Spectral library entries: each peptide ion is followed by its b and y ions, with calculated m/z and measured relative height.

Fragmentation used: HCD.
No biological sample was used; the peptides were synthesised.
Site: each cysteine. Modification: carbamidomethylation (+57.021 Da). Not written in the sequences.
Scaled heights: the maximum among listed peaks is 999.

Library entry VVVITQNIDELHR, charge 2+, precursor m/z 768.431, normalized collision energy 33
175.119 182 y1
199.144 999 b2
298.213 604 b3
312.178 110 y2
411.297 52 b4
425.262 118 y3
448.733 7 y7^2
512.344 27 b5
512.762 29 y8^2
554.305 243 y4
563.286 126 y9^2
619.828 59 y10^2
640.403 7 b6
669.331 264 y5
718.896 7 y12^2
754.446 9 b7
782.416 152 y6
867.530 11 b8
896.458 336 y7
1024.517 238 y8
1125.565 775 y9
1238.649 352 y10
1337.717 188 y11
1361.742 6 b12
1436.786 6 y12

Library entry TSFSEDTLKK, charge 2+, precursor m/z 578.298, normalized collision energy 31
147.113 256 y1
189.087 604 b2
275.208 147 y2
336.155 33 b3
388.292 39 y3
410.724 63 y7^2
423.187 44 b4
484.258 846 y8^2
489.340 93 y4
527.774 438 y9^2
604.366 152 y5
667.257 28 b6
733.409 296 y6
820.441 999 y7
967.509 854 y8
1054.542 124 y9

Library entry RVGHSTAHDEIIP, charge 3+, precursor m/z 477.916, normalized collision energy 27
116.071 515 y1
225.632 5 b4^2
229.155 25 y2
256.177 3 b2
269.148 3 b5^2
423.720 35 b8^2
450.257 6 b4
481.234 137 b9^2
545.755 999 b10^2
602.297 794 b11^2
638.337 7 b6
658.839 116 b12^2
709.374 16 b7
846.433 13 b8
1090.502 6 b10
1203.587 4 b11

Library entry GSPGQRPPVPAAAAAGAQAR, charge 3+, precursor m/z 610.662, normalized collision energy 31
145.061 75 b2
175.119 186 y1
246.156 49 y2
374.215 72 y3
438.738 101 b9^2
445.252 149 y4
477.759 443 y11^2
487.264 86 b10^2
502.273 999 y5
522.783 161 b11^2
558.301 194 b12^2
573.310 973 y6
583.295 112 b6
593.820 239 b13^2
624.346 67 y14^2
629.339 136 b14^2
644.347 857 y7
702.397 72 y15^2
715.385 540 y8
766.426 59 y16^2
786.422 544 y9
794.937 305 y17^2
843.463 406 y18^2
857.459 214 y10
876.469 628 b9
954.512 459 y11
1044.558 65 b11

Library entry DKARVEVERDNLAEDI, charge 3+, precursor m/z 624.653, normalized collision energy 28
132.102 298 y1
244.129 8 b2
247.129 452 y2
315.166 2 b3
350.193 15 b6^2
376.171 31 y3
399.727 10 b7^2
447.209 11 y4
464.248 6 b8^2
471.267 6 b4
542.299 17 b9^2
560.293 3 y5
599.812 44 b10^2
656.834 108 b11^2
699.378 126 b6
713.376 309 b12^2
748.894 597 b13^2
779.397 3 y13^2
813.416 991 b14^2
814.916 43 y14^2
870.929 999 b15^2
927.489 10 b8

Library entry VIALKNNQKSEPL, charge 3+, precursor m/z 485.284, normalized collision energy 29
132.102 59 y1
213.160 299 b2
229.155 999 y2
284.197 41 b3
358.197 10 y3
529.285 189 y9^2
573.324 55 y5
585.828 120 y10^2
613.349 127 b11^2
621.346 860 y11^2
661.875 26 b12^2
677.888 191 y12^2
815.426 31 y7
929.469 75 y8
1057.564 34 y9

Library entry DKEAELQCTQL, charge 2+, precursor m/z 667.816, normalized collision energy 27
132.102 215 y1
244.129 298 b2
260.160 612 y2
361.208 289 y3
373.172 204 b3
407.701 267 b7^2
444.209 443 b4
487.716 173 b8^2
521.239 619 y4
538.240 140 b9^2
573.251 763 b5
602.269 277 b10^2
649.297 485 y5
686.336 957 b6
762.381 228 y6
814.394 999 b7
891.424 71 y7
974.425 418 b8
1075.472 415 b9
1091.504 29 y9
1203.531 200 b10

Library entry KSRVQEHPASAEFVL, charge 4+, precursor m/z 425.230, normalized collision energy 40
132.102 999 y1
231.170 55 y2
364.706 27 b6^2
372.235 36 b3
433.236 653 b7^2
471.304 40 b4
481.762 197 b8^2
517.281 310 b9^2
560.797 266 b10^2
596.315 226 b11^2
599.362 33 b5
660.836 211 b12^2
728.405 172 b6
865.464 541 b7

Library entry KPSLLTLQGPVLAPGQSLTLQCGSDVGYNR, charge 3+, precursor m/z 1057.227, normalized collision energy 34
175.119 374 y1
226.155 167 b2
289.162 236 y2
452.225 166 y3
509.247 664 y4
539.355 143 b5
567.848 76 b11^2
608.315 999 y5
640.403 95 b6
723.342 151 y6
753.487 305 b7
810.374 128 y7
849.399 73 y15^2
867.396 461 y8
881.545 357 b8
926.436 193 y17^2
938.567 358 b9
1027.426 783 y9
1134.688 280 b11
1155.485 502 y10
1247.772 308 b12
1268.569 351 y11
1318.809 755 b13
1369.616 473 y12
1482.701 128 y13
1569.733 150 y14
1851.865 163 y17

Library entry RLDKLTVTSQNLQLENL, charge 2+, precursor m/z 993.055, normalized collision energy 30
246.145 353 y2
270.192 212 b2
375.187 72 y3
385.219 693 b3
488.271 155 y4
513.314 210 b4
616.330 126 y5
626.398 290 b5
628.852 460 b11^2
685.394 502 b12^2
727.446 236 b6
749.423 999 b13^2
805.965 457 b14^2
826.515 552 b7
870.486 659 b15^2
1142.653 405 b10
1256.696 342 b11
1369.780 558 b12
1497.838 413 b13
1610.922 111 b14

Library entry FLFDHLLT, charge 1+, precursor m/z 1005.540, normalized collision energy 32
261.160 116 b2
483.293 129 y4
523.255 74 b4
598.320 87 y5
660.314 824 b5
745.388 575 y6
773.398 999 b6
858.472 89 y7
886.482 398 b7

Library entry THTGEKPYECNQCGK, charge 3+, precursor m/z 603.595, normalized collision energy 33
204.134 175 y2
239.114 999 b2
340.162 95 b3
364.165 202 y3
578.232 143 y9^2
606.266 81 y5
642.279 146 y10^2
735.311 203 y12^2
766.297 163 y6
785.835 760 y13^2
895.340 181 y7
1058.403 163 y8
1155.456 393 y9